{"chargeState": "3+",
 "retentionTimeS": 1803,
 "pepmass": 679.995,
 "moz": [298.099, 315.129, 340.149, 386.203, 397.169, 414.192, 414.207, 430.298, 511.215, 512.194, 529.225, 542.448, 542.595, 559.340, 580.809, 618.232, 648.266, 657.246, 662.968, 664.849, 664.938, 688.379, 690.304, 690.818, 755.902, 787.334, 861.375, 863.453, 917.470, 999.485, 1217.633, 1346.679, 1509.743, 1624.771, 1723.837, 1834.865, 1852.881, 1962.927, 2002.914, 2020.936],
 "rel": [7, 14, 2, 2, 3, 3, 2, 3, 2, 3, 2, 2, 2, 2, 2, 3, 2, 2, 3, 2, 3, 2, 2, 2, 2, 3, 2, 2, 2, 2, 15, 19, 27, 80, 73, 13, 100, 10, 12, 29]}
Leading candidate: GQEVDYEGSRTQEEIVAK (0.99)
PTMs: none | Formula: C85H136N24O34 | Intensity explained: 84% | Bond coverage: 12 of 17 | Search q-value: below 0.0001 | Residues the ladder does not order: G1-Q2, S9-R10, T11-Q12, V16-K18
Identified fragments:
298.099: b3-NH3
315.129: b3
386.203: a4
397.169: b4-NH3
414.192: b4
430.298: y4
511.215: b5-H2O
512.194: b5-NH3
529.225: b5
559.340: y5
580.809: y10 2+
664.849: y12-H2O 2+
688.379: y6
861.375: b15 2+
917.470: y8
1217.633: y11
1346.679: y12
1509.743: y13
1624.771: y14
1723.837: y15
1834.865: y16-H2O
1852.881: y16
1962.927: y17-H2O

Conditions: The sample is from Bos taurus. Sample details: material: pool of 4 embryos; time: 4-6 cell stage. Proteolysis: trypsin. The spectra were recorded on timsTOF.